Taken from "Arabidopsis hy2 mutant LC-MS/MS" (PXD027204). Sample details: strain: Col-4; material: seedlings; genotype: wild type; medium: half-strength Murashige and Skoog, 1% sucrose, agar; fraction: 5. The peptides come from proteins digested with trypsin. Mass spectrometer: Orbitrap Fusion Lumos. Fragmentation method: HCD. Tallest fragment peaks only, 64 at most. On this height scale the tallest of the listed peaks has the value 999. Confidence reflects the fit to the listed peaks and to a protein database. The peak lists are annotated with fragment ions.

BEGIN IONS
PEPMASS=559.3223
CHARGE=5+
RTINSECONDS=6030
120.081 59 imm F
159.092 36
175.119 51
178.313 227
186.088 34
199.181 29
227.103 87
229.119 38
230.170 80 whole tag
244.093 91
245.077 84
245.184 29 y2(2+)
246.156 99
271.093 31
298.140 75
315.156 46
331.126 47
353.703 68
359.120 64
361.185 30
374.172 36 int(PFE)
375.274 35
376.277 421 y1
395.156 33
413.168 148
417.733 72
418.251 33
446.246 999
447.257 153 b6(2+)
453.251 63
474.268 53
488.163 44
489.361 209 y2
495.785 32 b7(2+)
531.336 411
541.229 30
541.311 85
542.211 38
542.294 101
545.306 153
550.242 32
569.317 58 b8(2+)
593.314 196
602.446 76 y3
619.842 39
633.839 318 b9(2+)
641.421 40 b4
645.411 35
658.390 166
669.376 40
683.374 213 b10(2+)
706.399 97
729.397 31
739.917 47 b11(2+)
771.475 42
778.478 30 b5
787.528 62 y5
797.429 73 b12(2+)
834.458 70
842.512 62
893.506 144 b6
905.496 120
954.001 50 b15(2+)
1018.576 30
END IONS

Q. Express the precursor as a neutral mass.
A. 2791.575 Da, which is the difference m/z − 1.00728 multiplied by 5.

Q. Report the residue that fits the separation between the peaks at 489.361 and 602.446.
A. The interval measures 113.085 and matches leucine or isoleucine (L/I), residue mass 113.084.

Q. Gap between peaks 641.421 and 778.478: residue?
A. The spacing of 137.057 matches histidine (H), whose residue mass is 137.059.

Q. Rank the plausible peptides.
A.
- [TMT6plex]-GILQHDPFEVLDQQGVGQLIK[TMT6plex], 99%

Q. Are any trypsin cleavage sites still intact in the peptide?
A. No site was missed.

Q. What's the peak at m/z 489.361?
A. What appears at m/z 489.361 is y2, namely the last 2 residues (IK), charge 1+.

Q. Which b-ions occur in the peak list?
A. b4, b5, b6, b7, b8, b9, b10, b11, b12 and b15.